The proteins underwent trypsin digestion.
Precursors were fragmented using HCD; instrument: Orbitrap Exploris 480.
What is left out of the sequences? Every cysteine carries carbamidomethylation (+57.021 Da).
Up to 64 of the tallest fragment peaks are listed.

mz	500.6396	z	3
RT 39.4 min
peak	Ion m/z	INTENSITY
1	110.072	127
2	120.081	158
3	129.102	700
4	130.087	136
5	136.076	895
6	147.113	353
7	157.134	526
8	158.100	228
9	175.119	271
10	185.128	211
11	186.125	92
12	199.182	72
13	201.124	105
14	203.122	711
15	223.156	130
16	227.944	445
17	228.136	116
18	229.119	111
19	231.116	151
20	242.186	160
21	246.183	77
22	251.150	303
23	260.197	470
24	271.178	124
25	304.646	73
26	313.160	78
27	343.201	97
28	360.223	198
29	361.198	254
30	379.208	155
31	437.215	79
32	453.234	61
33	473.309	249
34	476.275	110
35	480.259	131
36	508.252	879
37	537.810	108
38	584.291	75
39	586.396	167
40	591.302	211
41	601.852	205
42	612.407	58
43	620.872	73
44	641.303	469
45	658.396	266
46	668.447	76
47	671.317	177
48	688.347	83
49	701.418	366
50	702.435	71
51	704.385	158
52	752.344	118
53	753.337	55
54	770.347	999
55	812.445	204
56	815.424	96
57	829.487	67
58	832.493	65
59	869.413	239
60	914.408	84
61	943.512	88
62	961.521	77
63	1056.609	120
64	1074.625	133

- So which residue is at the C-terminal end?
  Lysine [K].

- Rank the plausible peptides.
  ALLKLEKLDTDLK (almost certain)

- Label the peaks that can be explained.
  129.10 is y1-H2O | 130.09 is y1-NH3 | 147.11 is y1 | 157.13 is a2 | 185.13 is b2 | 242.19 is y2-H2O | 260.20 is y2 | 476.28 is y4 | 537.81 is y9++ | 591.30 is y5 | 601.85 is y10++ | 620.87 is b11++ | 658.40 is y11++ | 668.45 is b6 | 704.39 is y6 | 832.49 is y7 | 943.51 is y8-H2O | 961.52 is y8 | 1056.61 is y9-H2O | 1074.63 is y9
Further peaks fit a co-eluting peptide: HLQEYQDLLNVK, charge 3, m/z 500.60; its peaks: 246.18 is y2 | 251.15 is b2 | 379.21 is b3 | 473.31 is y4 | 508.25 is b4 | 586.40 is y5 | 671.32 is b5 | 701.42 is y6 | 829.49 is y7 | 914.41 is b7